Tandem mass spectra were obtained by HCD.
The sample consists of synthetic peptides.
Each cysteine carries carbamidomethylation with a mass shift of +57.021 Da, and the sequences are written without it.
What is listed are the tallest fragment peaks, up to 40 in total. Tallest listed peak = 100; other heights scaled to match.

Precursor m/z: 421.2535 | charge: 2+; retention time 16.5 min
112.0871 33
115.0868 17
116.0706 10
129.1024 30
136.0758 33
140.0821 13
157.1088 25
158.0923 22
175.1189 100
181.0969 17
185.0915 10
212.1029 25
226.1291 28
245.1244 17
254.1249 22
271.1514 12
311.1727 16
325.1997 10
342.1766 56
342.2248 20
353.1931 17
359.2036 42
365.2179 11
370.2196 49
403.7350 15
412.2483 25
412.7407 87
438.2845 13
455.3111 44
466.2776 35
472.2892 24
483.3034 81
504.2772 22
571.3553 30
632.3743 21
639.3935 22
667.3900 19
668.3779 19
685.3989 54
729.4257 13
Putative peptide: RNVLPSR
Certainty: near certain
PTMs: none; Chemical formula: C35H64N14O10; Theoretical neutral mass: 840.4930 Da; Matched intensity: 75%; Measured neutral mass: 840.492 Da; Order taken from the database: P5-S6
Fragment assignments:
y1 175.1189
precursor-NH3++ 412.7407
b4 483.3034
y3-NH3 342.1766
y6 685.3989
b3 370.2196
a4 455.3111
y3 359.2036
b4-NH3 466.2776
immonium R-NH3 112.0871
y5 571.3553
precursor-H2O++ 412.2483
y1-H2O 157.1088
y4 472.2892
b2-NH3 254.1249
y1-NH3 158.0923
a6 639.3935
a3 342.2248
y6-NH3 668.3779
b6 667.3900
b3-NH3 353.1931
y2-NH3 245.1244
b2 271.1514
int. PS 185.0915